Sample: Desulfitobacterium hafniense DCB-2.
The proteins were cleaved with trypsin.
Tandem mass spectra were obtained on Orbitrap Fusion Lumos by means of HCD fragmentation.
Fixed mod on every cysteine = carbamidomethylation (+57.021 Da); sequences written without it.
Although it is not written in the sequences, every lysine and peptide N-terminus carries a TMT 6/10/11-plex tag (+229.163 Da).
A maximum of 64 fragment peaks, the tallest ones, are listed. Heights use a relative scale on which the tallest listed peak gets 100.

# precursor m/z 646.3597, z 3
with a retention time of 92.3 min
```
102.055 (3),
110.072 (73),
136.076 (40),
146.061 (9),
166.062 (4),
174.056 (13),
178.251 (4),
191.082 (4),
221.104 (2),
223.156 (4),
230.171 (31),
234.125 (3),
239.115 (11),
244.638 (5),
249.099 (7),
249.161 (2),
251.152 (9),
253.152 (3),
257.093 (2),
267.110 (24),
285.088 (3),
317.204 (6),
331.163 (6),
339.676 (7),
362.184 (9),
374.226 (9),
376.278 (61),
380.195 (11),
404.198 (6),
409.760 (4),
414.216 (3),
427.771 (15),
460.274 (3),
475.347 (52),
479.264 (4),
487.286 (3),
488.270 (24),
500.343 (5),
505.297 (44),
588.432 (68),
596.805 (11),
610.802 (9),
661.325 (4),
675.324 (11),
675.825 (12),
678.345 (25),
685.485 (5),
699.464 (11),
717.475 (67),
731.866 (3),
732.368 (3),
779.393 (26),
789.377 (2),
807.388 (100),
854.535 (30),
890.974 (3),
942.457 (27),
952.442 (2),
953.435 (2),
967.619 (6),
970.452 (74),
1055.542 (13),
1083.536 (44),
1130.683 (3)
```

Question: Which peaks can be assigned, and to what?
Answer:
ion	m/z
imm(E)	102.055
imm(H)	110.072
imm(Y)	136.076
LH-CO internal	223.156
whole tag	230.171
HE-CO internal	239.115
HE-H2O internal	249.099
LH internal	251.152
HE internal	267.110
b1	317.204
LHE-H2O internal	362.184
b2	374.226
y1	376.278
LHE internal	380.195
YLH internal	414.216
y5²⁺	427.771
a3	460.274
y2	475.347
HELV internal	479.264
b3	488.270
y3	588.432
b8²⁺	610.802
b9²⁺	675.324
b9²⁺ 13C	675.825
b4	678.345
y4-H2O	699.464
y4	717.475
b10²⁺	731.866
b10²⁺ 13C	732.368
a5	779.393
b5-H2O	789.377
b5	807.388
y5	854.535
a6	942.457
b6-H2O	952.442
y6	967.619
b6	970.452
a7	1055.542
b7	1083.536
y7	1130.683

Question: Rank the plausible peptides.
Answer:
1. SGNW[+3.9949]EYLHELVK - high, 90%

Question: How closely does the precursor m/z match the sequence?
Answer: The calculated m/z is 646.3559, so the error is +5.8 ppm.

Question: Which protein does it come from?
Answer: tetrahydrofolate synthase (Dhaf_4360, B8FVG3), residues 396 to 407.

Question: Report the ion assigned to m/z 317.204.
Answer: The peak at m/z 317.204 is the ion b1, which here means the first residue (S), charge 1+.